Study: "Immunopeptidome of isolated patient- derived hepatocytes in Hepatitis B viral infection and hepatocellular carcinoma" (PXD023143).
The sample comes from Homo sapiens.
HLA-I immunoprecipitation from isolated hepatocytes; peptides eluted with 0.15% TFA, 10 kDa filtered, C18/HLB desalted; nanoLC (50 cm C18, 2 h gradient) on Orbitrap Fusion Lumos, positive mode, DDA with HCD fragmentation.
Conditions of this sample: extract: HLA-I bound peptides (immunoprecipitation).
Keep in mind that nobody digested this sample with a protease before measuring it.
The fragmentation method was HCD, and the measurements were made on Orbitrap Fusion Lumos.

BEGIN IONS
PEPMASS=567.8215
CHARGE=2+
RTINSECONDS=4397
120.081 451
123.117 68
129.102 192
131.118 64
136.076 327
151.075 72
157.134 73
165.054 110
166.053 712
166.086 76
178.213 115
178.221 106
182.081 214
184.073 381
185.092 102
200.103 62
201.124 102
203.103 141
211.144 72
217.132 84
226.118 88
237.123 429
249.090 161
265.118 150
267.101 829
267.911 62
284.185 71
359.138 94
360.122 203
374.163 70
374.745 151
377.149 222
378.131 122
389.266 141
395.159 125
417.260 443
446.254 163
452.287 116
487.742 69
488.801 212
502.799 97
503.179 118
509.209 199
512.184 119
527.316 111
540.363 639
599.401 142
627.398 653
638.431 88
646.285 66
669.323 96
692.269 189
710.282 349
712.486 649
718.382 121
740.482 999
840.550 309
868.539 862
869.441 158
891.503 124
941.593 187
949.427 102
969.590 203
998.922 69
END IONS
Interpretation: RLFPLIQTM[Oxidation] (prob. 99%)
Modified residues: oxidation on M9; Elemental formula: C52H87N13O13S; Monoisotopic mass: 1133.6267 Da; Cleavages seen: 5 of 8; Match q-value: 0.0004; Protein's organism: Homo sapiens; Precursor neutral mass: 1133.628 Da; Order not shown by the fragments: R1-F3, P4-L5
Labelled peaks: 166.053 y_1 +M[Oxidation]; 267.101 y_2 +T; 395.159 y_3 +Q; 718.382 y_6 +PLI; 417.260 b_3 +RLF; 627.398 b_5 +PL; 740.482 b_6 +I; 868.539 b_7 +Q; 969.590 b_8 +T; 203.103 y_2-CH4SO; 249.090 y_2-H2O; 377.149 y_3-H2O; 378.131 y_3-NH3; 389.266 a_3; 599.401 a_5; 712.486 a_6; 840.550 a_7; 941.593 a_8; 211.144 int PL; 452.287 int PLIQ; 120.081 immonium F